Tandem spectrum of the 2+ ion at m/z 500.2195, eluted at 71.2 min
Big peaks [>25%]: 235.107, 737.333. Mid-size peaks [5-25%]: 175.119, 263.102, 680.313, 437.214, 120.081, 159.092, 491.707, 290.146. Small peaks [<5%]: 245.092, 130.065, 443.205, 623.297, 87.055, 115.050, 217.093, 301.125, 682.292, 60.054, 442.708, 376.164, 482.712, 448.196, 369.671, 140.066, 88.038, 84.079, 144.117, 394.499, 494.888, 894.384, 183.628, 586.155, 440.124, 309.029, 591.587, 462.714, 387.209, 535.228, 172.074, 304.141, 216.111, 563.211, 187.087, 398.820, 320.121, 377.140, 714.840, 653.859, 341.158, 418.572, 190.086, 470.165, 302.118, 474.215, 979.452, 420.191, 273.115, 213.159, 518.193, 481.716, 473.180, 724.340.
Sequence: DFGGWFDR
P(correct): 99%
Mods: none | Calculated mass: 998.4246 Da | Matched intensity: 77% | Bond coverage: 7 of 7 | Protein's organism: Haloferax mediterranei
Ion assignments: 87.055: GG-CO internal; 88.038: a1; 115.050: GG internal; 120.081: Imm-F; 159.092: Imm-W; 175.119: y1; 235.107: a2; 245.092: b2-H2O; 263.102: b2; 273.115: y2-NH3; 290.146: y2; 302.118: b3-H2O; 320.121: b3; 377.140: b4; 420.191: y3-NH3; 437.214: y3; 442.708: y7(2+); 448.196: FGGW internal; 491.707: prec-NH3(2+); 623.297: y4; 680.313: y5; 737.333: y6

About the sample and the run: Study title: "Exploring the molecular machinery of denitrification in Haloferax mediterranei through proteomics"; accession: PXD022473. The sample derives from Haloferax mediterranei ATCC 33500. Sample details: strain: R-4 (ATCC 33500); material: membrane fraction (detergent micelles); genotype: wild type; treatment: anaerobic with 50 mM nitrate (denitrifying); time: 6 days anaerobic incubation; medium: 20% salt water with 0.5% yeast extract; extract: Triton X-100 solubilised membrane proteins; method: reversed-phase peptide LC, positive ESI QTOF, Auto MS/MS. Enzyme used for proteolysis: trypsin. Fragmented by CID.